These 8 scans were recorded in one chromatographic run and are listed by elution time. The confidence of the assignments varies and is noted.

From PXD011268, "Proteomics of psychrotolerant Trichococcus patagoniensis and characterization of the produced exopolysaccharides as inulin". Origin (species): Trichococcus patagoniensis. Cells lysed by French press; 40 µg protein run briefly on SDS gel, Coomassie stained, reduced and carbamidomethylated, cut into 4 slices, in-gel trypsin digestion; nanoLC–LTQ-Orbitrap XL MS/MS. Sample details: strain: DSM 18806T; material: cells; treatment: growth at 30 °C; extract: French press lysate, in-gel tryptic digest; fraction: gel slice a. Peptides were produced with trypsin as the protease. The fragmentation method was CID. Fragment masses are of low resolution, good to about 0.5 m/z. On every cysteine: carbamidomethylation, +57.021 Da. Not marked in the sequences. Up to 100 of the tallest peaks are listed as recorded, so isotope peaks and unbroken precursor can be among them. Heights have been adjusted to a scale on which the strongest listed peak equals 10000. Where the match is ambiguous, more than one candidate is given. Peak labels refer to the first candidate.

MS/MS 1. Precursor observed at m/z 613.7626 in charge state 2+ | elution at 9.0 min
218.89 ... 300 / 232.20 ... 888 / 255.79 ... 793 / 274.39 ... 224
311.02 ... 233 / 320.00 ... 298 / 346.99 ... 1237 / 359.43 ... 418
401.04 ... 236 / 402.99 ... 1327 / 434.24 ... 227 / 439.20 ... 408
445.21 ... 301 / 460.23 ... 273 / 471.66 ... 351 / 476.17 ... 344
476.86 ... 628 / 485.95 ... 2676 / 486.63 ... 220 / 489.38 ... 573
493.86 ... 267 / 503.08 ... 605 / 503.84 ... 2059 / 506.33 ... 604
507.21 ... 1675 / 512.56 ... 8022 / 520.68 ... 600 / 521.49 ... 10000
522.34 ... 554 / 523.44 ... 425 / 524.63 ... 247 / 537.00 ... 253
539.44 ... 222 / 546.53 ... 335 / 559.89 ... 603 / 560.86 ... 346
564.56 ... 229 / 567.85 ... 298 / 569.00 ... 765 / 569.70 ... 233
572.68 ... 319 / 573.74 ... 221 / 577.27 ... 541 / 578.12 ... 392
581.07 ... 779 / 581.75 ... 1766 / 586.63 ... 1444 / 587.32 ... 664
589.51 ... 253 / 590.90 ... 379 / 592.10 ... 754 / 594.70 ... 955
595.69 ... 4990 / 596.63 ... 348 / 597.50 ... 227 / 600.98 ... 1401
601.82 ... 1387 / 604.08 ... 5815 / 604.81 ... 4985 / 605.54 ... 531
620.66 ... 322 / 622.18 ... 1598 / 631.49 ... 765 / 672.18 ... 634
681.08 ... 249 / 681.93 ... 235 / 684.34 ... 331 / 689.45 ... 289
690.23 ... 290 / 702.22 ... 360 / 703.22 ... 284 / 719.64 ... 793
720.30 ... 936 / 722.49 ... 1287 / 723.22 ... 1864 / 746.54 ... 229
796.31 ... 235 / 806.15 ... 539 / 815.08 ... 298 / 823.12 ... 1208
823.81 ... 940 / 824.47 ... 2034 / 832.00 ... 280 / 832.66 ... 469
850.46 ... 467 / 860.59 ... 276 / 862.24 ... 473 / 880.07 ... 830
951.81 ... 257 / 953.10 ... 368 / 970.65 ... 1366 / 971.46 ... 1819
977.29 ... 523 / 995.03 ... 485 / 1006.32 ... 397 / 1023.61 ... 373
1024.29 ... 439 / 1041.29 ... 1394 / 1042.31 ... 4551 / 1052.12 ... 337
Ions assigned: 232.20: y2 +GR; 346.99: y3 +N(+0.98); 507.21: y4 +C; 622.18: y5 +D; 723.22: y6 +T; 824.47: y7 +T; 971.46: y8 +M(+15.99); 1042.31: y9 +A; 521.49: y9++; 402.99: b4; 720.30: b7 +TTD; 880.07: b8 +C; 587.32: b6-H2O; 702.22: b7-H2O; 862.24: b8-H2O; 977.29: b9-H2O; 604.81: p-H2O++
Candidates, best first:
1) AIAM(+15.99)TTDCN(+0.98)GR (99%)
Modified residues: oxidation on M4 and deamidation on N9 | Formula: C46H79N15O20S2 | Source protein: Phosphoribosylformylglycinamidine synthase subunit PurL (purL, A0A2T5IIH5) | Protein positions: 459-469 | Taxon: Trichococcus patagoniensis | Precursor neutral mass: 1225.511 Da | Order not fixed by the main ion series: A1-I2, G10-R11

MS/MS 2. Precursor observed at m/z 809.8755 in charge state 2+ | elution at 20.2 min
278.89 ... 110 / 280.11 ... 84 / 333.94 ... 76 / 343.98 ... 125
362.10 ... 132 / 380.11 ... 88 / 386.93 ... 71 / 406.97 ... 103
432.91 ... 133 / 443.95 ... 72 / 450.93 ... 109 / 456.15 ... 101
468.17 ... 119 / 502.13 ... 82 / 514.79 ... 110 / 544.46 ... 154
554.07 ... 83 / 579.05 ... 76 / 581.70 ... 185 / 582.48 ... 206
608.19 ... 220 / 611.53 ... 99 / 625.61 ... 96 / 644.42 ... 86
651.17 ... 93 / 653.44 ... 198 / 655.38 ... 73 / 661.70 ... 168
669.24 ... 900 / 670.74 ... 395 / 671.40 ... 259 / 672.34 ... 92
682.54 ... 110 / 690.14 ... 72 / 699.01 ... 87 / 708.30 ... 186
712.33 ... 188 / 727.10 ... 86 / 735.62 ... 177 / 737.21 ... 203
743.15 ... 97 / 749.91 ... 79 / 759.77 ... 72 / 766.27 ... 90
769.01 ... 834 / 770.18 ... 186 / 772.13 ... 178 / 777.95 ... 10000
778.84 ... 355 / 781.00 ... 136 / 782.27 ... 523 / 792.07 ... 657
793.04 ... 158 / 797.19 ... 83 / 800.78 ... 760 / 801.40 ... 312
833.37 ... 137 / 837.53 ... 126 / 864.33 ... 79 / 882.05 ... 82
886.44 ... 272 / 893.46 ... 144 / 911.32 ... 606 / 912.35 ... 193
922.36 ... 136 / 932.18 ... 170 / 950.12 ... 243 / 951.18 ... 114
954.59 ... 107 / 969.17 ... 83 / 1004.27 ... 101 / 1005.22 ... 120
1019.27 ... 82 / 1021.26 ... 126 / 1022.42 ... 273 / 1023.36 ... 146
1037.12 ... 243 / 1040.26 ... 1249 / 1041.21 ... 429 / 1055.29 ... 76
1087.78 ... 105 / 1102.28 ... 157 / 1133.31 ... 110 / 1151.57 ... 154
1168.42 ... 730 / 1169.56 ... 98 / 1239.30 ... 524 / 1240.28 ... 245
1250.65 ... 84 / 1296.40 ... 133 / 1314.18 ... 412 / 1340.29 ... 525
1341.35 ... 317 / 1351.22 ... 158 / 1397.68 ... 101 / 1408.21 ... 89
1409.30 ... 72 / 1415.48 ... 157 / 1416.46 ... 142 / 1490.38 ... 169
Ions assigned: 669.24: y6; 782.27: y7 +I; 911.32: y8 +E; 1040.26: y9 +E; 1168.42: y10 +K; 1239.30: y11 +A; 1340.29: y12 +T; 670.74: y12++; 950.12: b8; 1037.12: b9 +S; 1314.18: b11 +NY; 1022.42: y9-H2O; 800.78: p-H2O++; 912.35: y8 13C; 951.18: b8 13C; 1023.36: y9-H2O 13C; 1041.21: y9 13C; 1169.56: y10 13C; 1240.28: y11 13C; 1341.35: y12 13C
Candidates, best first:
1) MM(+15.99)TAKEEISNYTGK (65%)
2) M(+15.99)MTAKEEISNYTGK (35%)
Source protein: Aldehyde-alcohol dehydrogenase (C8U37_1337, A0A2T5I843) | Protein positions: 14-27 | Taxon: Trichococcus patagoniensis | Precursor neutral mass: 1617.736 Da

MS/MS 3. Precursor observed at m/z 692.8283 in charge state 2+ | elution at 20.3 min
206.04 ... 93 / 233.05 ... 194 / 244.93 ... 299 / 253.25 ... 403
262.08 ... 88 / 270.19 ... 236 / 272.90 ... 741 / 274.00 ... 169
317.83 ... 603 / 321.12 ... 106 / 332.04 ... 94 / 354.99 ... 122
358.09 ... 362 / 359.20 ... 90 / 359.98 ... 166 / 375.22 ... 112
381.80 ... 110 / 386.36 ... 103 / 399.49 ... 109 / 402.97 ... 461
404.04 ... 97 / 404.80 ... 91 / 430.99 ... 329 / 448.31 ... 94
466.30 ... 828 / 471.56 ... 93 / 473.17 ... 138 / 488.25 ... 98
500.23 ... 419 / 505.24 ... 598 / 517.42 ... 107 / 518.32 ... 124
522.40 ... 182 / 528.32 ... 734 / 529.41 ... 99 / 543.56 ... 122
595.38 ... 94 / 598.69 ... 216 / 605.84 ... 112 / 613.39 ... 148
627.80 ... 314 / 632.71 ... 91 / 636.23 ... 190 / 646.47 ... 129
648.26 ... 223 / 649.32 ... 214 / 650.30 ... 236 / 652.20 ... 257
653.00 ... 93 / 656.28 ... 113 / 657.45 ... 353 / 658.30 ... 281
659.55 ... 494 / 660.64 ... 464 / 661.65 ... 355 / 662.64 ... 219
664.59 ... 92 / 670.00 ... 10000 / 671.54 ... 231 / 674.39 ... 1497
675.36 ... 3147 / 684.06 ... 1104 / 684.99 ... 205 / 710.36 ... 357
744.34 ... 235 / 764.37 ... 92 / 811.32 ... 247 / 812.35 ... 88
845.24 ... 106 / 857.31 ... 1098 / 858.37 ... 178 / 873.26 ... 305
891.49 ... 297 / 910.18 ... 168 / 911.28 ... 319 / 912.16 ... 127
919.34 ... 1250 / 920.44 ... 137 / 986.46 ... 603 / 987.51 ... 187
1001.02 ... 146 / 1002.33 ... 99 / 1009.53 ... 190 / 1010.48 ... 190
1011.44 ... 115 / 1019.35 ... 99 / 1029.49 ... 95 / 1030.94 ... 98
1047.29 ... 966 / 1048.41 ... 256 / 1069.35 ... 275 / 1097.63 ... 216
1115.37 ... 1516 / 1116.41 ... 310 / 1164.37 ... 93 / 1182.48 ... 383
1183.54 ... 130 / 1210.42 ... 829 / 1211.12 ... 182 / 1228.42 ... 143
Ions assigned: 466.30: y3 +QYR; 710.36: y5 +S(+27.99)E; 857.31: y6 +F; 986.46: y7 +E; 1115.37: y8 +E; 270.19: b2 +LR; 528.32: b4 +EE; 675.36: b5 +F; 919.34: b7 +S(+27.99)E; 1047.29: b8 +Q; 1210.42: b9 +Y; 253.25: b2-NH3; 657.45: b5-H2O; 500.23: a4; 1182.48: a9; 684.06: p-H2O++; 529.41: b4 13C; 858.37: y6 13C; 920.44: b7 13C; 987.51: y7 13C; 1048.41: b8 13C; 1116.41: y8 13C
Candidates, best first:
1) LREEFS(+27.99)EQYR (85%)
Modified residues: formylation on S6 | Formula: C60H89N17O21 | Source protein: Formate acetyltransferase (C8U37_10827, A0A2T5IKY9) | Protein positions: 208-217 | Taxon: Trichococcus patagoniensis | Precursor neutral mass: 1383.642 Da | Order not fixed by the main ion series: L1-R2, S6-E7

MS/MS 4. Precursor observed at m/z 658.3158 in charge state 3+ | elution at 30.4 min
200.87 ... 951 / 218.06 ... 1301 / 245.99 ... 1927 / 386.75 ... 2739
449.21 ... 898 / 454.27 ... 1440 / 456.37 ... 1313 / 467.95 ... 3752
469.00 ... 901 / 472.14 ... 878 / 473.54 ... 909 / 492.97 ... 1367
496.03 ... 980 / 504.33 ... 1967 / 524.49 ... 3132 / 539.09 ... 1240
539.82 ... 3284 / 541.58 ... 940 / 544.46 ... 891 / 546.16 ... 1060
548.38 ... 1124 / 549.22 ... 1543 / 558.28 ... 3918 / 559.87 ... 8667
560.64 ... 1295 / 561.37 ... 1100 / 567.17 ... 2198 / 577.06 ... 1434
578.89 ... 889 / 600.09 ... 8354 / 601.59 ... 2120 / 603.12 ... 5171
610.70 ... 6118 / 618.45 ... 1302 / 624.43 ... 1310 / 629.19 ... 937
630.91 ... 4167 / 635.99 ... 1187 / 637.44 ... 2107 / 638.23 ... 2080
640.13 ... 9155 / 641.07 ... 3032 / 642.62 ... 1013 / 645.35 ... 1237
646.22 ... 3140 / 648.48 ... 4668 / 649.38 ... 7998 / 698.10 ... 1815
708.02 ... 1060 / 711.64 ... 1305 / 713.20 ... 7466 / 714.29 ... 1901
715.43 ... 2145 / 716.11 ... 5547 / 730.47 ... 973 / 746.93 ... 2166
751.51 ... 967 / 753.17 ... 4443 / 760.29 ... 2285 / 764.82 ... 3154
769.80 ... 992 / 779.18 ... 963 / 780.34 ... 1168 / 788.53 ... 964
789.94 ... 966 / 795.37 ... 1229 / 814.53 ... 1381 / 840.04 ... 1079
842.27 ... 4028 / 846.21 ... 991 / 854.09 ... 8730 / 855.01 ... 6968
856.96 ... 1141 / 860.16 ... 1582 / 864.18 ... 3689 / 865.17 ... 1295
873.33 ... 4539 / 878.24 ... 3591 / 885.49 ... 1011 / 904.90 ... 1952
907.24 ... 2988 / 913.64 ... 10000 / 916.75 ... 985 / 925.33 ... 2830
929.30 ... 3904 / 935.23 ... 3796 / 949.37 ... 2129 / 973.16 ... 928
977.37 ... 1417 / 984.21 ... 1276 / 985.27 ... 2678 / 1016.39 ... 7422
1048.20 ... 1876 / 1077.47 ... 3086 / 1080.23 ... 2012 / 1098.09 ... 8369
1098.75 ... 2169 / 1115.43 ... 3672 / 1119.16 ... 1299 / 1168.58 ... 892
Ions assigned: 245.99: y2 +VK; 753.17: y7; 854.09: y8 +T; 925.33: y9 +A; 548.38: y11++ +GL; 840.04: y18++; 708.02: b7; 878.24: b9 +GI; 935.23: b10 +G; 467.95: b10++; 524.49: b11++ +L; 610.70: b13++ +AT; 711.64: b15++ +DS; 864.18: b18++ +M(+15.99)SA; 913.64: b19++ +V; 860.16: b9-H2O
Candidates, best first:
1) MM(+31.99)ATGIAGIGLATDSM(+15.99)SAVK (45%)
2) M(+31.99)MATGIAGIGLATDSM(+15.99)SAVK (35%)
Precursor neutral mass: 1971.926 Da

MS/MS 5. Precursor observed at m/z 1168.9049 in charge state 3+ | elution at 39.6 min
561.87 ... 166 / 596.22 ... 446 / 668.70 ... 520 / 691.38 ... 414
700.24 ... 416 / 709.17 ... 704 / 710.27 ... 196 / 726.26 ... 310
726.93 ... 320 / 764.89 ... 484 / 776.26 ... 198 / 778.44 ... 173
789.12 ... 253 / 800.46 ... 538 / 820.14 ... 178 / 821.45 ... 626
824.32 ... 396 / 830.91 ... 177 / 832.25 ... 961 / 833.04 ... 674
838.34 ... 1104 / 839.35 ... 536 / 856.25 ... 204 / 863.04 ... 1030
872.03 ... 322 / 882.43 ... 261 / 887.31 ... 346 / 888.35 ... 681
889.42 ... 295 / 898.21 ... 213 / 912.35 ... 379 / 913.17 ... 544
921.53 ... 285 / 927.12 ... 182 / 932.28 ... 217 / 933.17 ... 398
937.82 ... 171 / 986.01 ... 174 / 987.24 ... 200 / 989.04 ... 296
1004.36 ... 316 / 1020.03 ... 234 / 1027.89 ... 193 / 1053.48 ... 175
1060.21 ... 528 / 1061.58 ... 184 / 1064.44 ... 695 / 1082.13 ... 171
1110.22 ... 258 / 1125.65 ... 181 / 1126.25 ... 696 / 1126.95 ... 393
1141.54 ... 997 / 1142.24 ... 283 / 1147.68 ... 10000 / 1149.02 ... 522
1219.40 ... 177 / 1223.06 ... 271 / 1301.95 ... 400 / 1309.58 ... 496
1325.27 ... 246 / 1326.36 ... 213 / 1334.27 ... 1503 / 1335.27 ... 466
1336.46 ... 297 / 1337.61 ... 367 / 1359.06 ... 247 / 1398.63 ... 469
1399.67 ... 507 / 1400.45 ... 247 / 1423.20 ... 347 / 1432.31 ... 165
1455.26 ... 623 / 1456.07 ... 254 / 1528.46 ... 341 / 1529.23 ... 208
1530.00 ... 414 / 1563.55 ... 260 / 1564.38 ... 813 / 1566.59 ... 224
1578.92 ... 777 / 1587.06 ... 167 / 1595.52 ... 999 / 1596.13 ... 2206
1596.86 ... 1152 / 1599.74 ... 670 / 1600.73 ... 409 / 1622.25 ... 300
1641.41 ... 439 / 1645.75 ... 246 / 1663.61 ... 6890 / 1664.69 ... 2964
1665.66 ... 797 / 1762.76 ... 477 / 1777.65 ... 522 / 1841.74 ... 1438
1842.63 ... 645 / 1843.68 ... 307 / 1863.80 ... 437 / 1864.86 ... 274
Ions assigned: 888.35: y8; 668.70: y12++; 726.26: y13++ +D; 1566.59: y14 +D; 1663.61: y15 +P; 832.25: y15++; 1762.76: y16 +V; 1863.80: y17 +T; 989.04: y18++ +I; 1334.27: y24++; 1398.63: y25++ +E; 1455.26: y26++ +L; 1596.13: y29++ +PAI; 596.22: b6; 838.34: b8 +LE; 1399.67: b13; 700.24: b13++; 872.03: b16++ +EIT; 1841.74: b17 +V; 921.53: b17++; 1223.06: b22++; 1622.25: b30++; 863.04: b16-H2O++; 839.35: b8 13C; 889.42: y8 13C; 1664.69: y15 13C; 1842.63: b17 13C; 1864.86: y17 13C
Candidates, best first:
1) KADPAILEPMM(+31.99)AVEITVPDDYLGDVM(+15.99)GHVSSR (50%)
2) KADPAILEPM(+31.99)MAVEITVPDDYLGDVM(+15.99)GHVSSR (40%)
Source protein: Elongation factor G (fusA, A0A2T5IP98) | Protein positions: 595-626 | Taxon: Trichococcus patagoniensis | Precursor neutral mass: 3503.693 Da

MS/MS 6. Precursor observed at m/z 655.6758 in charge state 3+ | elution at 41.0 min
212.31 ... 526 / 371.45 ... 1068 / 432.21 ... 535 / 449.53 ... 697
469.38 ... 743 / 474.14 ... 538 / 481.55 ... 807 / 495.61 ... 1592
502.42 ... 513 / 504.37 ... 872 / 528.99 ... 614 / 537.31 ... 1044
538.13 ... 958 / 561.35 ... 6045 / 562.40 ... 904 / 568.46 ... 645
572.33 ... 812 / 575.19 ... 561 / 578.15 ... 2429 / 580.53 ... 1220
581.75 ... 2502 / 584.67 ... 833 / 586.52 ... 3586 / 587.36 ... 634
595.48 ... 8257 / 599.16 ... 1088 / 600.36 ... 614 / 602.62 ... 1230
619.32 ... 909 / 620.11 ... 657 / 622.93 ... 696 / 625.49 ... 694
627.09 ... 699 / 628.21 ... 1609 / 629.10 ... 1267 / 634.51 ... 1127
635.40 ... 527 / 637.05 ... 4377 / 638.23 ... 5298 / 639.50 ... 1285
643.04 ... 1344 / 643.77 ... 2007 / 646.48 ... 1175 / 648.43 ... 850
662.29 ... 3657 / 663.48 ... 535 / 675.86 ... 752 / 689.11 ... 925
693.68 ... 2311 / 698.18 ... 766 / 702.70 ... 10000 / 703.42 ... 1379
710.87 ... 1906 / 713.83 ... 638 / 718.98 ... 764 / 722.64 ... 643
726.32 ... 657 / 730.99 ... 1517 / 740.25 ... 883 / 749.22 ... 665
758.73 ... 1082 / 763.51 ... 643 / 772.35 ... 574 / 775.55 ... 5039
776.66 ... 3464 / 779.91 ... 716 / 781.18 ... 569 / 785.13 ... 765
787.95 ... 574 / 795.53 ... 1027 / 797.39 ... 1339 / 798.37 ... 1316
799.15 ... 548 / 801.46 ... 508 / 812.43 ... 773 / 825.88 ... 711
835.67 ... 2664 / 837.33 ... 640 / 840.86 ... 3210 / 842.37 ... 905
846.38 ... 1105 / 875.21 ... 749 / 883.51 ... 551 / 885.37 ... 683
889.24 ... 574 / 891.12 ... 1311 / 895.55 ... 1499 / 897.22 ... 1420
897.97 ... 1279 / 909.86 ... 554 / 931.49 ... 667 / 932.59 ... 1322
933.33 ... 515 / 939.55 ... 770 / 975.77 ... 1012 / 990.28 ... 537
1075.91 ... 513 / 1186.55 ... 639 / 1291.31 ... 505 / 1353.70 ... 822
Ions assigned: 504.37: y4; 561.35: y5 +G; 662.29: y6 +T; 775.55: y7 +I; 975.77: y9 +SL; 622.93: y12++ +GIV; 875.21: y16++; 932.59: y17++ +N(+0.98); 495.61: b9++; 595.48: b11++ +SL; 702.70: b13++ +IT; 846.38: b16++ +GET; 562.40: y5 13C; 663.48: y6 13C
Candidates, best first:
1) TN(+0.98)NM(+15.99)KDGIVSLITGETVR (60%)
2) TNN(+0.98)M(+15.99)KDGIVSLITGETVR (35%)
Source protein: Pyruvate kinase (C8U37_10753, A0A2T5ILI6) | Protein positions: 74-91 | Taxon: Trichococcus patagoniensis | Precursor neutral mass: 1964.006 Da

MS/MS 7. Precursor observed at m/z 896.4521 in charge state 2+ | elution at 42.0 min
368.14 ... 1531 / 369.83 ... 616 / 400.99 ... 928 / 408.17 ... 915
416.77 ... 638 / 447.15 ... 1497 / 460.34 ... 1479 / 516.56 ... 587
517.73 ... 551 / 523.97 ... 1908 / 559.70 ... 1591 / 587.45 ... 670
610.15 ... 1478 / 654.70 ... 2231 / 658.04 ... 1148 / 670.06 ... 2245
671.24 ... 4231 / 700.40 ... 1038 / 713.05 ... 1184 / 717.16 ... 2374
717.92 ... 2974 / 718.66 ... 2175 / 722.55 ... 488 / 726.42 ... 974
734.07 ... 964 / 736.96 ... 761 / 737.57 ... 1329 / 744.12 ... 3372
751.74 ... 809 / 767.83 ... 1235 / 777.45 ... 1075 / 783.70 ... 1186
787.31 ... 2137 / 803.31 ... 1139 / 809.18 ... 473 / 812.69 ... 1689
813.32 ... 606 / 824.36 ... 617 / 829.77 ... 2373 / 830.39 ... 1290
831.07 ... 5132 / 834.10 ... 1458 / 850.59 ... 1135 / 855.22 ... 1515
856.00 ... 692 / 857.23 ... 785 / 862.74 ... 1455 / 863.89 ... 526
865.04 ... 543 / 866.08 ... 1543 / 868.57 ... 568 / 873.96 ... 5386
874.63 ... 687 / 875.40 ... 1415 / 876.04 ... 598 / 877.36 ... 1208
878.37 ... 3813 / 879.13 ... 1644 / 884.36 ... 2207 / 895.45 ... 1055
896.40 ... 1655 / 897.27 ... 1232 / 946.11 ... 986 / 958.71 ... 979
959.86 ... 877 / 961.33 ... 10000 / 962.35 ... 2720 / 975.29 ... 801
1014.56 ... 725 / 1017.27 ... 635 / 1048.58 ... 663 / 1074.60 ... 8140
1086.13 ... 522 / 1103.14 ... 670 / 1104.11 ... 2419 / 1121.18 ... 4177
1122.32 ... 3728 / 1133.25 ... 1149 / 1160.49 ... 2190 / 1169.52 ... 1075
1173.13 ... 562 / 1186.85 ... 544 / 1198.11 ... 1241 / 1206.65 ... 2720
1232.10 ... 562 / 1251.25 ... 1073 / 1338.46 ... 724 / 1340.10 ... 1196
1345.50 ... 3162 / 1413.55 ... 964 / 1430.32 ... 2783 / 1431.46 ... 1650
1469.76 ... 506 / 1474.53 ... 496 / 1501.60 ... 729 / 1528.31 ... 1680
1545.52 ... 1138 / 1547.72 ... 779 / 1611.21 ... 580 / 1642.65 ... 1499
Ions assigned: 670.06: y6; 961.33: y9 +AGY; 1074.60: y10 +L; 587.45: y11++ +V; 1345.50: y13 +N(+0.98)G; 1474.53: y14 +E; 447.15: b4; 717.92: b7 +N(+0.98)GV; 831.07: b8 +L; 813.32: b8-H2O; 1413.55: b14-H2O; 962.35: y9 13C
Candidates, best first:
1) DAMEN(+0.98)GVLAGYPLVDVK (80%)
Precursor neutral mass: 1790.890 Da

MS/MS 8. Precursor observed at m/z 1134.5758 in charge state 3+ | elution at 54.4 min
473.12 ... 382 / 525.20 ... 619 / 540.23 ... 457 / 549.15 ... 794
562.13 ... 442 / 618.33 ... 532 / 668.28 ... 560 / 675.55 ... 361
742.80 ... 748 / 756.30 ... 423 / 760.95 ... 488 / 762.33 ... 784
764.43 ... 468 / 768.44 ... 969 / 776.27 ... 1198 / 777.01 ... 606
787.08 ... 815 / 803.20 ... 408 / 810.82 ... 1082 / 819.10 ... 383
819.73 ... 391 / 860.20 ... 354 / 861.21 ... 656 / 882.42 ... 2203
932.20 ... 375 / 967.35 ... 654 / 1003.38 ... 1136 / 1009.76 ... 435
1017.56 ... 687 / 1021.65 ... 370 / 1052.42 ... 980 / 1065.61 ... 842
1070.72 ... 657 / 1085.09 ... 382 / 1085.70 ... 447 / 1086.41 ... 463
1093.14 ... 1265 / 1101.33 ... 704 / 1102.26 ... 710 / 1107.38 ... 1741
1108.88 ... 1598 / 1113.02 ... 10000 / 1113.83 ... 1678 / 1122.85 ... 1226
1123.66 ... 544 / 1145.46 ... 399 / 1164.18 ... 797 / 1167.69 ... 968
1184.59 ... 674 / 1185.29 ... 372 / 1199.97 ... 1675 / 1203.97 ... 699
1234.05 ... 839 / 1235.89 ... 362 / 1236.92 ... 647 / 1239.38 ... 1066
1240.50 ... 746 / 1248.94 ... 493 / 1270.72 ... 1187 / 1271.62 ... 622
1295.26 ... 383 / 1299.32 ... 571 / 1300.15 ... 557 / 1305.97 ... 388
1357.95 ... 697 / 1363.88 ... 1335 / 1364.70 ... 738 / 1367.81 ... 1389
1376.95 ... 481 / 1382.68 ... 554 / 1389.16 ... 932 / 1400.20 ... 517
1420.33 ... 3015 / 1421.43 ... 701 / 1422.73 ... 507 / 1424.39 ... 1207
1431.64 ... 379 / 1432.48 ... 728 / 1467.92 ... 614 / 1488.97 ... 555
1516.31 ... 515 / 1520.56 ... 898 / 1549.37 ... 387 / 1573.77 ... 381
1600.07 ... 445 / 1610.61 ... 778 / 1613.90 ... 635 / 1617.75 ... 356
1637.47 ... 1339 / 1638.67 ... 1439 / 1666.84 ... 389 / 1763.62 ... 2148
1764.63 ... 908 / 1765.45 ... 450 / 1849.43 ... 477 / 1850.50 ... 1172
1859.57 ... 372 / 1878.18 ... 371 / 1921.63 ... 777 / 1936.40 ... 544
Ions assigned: 562.13: y5; 861.21: y7 +WI; 932.20: y8 +A; 1003.38: y9 +A; 1102.26: y10 +V; 1239.38: y11 +H; 1367.81: y12 +K; 776.27: y14++ +AL; 1666.84: y15 +D; 1763.62: y16 +P; 882.42: y16++; 967.35: y18++ +GI; 1108.88: y21++ +NPA; 1185.29: b13; 1299.32: b14 +N; 1637.47: b18; 1199.97: b25++; 1270.72: b27++ +AA; 1363.88: b28++ +W; 1420.33: b29++ +I; 1520.56: b31++ +AE; 810.82: b18-NH3++ or b18-H2O++; 1240.50: y11 13C; 1300.15: b14 13C; 1764.63: y16 13C
Candidates, best first:
1) GGGRPDM(+15.99)AQAGGNNPAGIPDALKHVAAWIAENTK isolated at M+1 (75%)
2) GGGRPDM(+15.99)AQAGGN(+0.98)NPAGIPDALKHVAAWIAENTK (10%)
3) GGGRPDM(+15.99)AQAGGNN(+0.98)PAGIPDALKHVAAWIAENTK (10%)
Source protein: Alanine--tRNA ligase (alaS, A0A2T5IR94) | Protein positions: 850-883 | Taxon: Trichococcus patagoniensis | Precursor neutral mass: 3400.706 Da (M+1 peak)